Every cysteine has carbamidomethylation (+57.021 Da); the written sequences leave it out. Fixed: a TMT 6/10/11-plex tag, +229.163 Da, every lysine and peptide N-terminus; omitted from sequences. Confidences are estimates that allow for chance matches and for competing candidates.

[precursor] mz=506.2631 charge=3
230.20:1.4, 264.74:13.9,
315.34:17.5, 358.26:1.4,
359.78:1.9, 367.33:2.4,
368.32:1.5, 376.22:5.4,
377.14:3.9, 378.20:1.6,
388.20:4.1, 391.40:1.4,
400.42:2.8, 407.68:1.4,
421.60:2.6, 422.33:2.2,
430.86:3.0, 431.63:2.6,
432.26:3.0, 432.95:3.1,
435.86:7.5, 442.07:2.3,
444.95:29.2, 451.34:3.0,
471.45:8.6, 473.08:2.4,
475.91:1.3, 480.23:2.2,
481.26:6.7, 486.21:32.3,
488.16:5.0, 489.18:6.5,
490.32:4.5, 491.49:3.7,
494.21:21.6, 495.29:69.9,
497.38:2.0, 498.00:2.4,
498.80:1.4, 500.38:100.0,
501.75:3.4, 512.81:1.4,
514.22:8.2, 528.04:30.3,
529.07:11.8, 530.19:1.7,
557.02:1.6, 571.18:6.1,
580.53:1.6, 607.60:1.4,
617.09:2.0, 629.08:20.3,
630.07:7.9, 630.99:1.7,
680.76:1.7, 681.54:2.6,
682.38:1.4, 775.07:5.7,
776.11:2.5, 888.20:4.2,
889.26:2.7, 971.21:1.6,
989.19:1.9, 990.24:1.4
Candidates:
#1 MNQDGLTPQQR | 0.95
Mods: only the fixed ones; Calculated monoisotopic mass: 1515.7667 Da; Precursor mass error: +0.5 ppm; Explained intensity: 68%; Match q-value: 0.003; Protein: Hippocalcin-like protein 4 (Hpcal4, Q8BGZ1); Taxon: Mus musculus; Neutral mass: 1515.767 Da; Residues whose order the peaks leave open: M1-G5, P8-R11
Identified fragments: precursor-H2O+++ 500.38; b7++ 495.29; b7-H2O++ 486.21; y4 528.04; b6++ 444.95; y5 629.08; y5++ 315.34; y4++ 264.74; y4 iso1 529.07; y5 iso1 630.07; b5 775.07; b6 888.20; b5++ 388.20; b6 iso1 889.26; b5 iso1 776.11

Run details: Taxonomy: Mus musculus. Enzymatic digestion was performed using trypsin. How were the ions fragmented? By CID. Low-resolution MS/MS; allow 0.5 m/z on fragment masses.